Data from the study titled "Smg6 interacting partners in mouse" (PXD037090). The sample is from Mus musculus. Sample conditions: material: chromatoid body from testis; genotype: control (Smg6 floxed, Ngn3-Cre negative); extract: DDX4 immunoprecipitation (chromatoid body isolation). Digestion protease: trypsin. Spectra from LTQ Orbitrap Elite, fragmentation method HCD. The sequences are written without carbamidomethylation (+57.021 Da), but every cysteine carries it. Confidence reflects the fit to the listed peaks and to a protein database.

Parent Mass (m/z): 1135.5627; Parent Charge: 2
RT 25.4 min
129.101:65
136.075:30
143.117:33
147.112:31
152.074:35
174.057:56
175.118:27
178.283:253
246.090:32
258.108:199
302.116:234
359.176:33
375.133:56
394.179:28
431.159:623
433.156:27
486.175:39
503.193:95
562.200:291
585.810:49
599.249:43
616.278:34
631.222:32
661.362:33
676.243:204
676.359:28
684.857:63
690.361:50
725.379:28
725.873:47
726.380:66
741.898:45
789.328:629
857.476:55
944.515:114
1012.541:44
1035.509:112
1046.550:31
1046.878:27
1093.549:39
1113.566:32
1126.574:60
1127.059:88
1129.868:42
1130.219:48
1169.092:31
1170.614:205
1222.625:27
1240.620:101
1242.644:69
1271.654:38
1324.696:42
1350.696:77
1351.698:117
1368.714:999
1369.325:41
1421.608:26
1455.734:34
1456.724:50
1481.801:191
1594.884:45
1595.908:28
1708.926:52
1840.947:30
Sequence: [Acetyl]-MQEMNLLPTPESPVTRQEK (secure, 99%)
PTMs: acetylation on the N-terminus
Calculated mass: 2269.1083 Da
Bond coverage: 13 of 18
Species: Mus musculus
Peak labels:
- y1+, 147.112
- y5+, 661.362
- y7+, 857.476
- y8+, 944.515
- y10+, 1170.614
- y10++, 585.810
- y11+, 1271.654
- y12+, 1368.714
- y12++, 684.857
- y13+, 1481.801
- y14+, 1594.884
- y15+, 1708.926
- b1+, 174.057
- b2+, 302.116
- b3+, 431.159
- b4+, 562.200
- b5+, 676.243
- b6+, 789.328
- y1-H2O+, 129.101
- y12-H2O+, 1350.696
- y12-NH3+, 1351.698
- precursor-NH3++, 1127.059
- internal-MN, 246.090
- internal-QE, 258.108
- internal-MNL, 359.176
- internal-EMN, 375.133
- internal-QEMN, 503.193